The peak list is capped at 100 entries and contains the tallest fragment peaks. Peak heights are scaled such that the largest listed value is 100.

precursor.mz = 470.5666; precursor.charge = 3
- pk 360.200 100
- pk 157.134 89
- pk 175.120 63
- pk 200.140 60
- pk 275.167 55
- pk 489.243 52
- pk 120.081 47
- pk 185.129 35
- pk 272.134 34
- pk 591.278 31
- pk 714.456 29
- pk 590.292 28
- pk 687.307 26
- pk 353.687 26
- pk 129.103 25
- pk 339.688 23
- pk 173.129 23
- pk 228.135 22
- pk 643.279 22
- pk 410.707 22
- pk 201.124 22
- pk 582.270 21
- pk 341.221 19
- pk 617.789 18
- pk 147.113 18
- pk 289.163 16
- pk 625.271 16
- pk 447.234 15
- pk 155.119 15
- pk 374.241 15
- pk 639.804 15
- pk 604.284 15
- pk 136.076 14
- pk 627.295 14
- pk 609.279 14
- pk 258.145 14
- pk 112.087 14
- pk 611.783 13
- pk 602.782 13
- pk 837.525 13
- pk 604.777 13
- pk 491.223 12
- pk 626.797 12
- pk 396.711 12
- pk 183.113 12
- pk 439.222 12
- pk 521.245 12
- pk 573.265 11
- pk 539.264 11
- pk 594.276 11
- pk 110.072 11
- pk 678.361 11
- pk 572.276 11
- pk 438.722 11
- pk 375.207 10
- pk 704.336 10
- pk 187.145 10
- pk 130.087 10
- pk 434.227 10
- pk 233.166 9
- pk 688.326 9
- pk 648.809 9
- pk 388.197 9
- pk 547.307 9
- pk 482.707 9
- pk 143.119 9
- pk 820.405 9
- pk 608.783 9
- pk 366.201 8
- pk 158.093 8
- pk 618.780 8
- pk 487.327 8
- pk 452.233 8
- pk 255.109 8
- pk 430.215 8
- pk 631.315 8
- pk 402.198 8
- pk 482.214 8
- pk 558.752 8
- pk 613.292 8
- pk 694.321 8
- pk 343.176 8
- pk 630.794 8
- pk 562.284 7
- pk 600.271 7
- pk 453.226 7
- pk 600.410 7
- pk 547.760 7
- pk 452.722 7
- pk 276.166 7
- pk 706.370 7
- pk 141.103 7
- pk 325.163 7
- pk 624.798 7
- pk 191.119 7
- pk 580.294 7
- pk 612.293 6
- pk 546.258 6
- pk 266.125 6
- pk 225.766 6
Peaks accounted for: [(112.087, "immonium R-NH3"), (157.134, "a2"), (158.093, "y1-NH3"), (175.120, "y1"), (185.129, "b2"), (258.145, "SIG internal"), (272.134, "y2-NH3"), (289.163, "y2"), (343.176, "y3-NH3"), (360.200, "y3"), (489.243, "y4"), (572.276, "y5-H2O"), (573.265, "y5-NH3"), (590.292, "y5"), (604.284, "y11-H2O++"), (604.777, "y11-NH3++"), (613.292, "y11++"), (639.804, "y12-H2O++"), (648.809, "y12++"), (687.307, "y6-NH3"), (704.336, "y6"), (706.370, "b7")]
Ranking:
1) LASIGLENTEANR + a sodium ion in place of a proton (+21.982 Da) (site open) (prob. 90%)
Measured neutral mass: 1408.678 Da

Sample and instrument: Source organism: Triticum aestivum. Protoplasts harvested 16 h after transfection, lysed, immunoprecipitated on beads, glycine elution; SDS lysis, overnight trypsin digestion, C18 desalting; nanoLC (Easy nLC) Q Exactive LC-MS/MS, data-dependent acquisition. Experimental condition: material: protoplasts; genotype: transient expression of TaSGT1-GFP; treatment: bait TaSGT1-GFP; time: 16 h after transfection; extract: immunoprecipitation eluate. Digest: trypsin. Peptides were fragmented with HCD.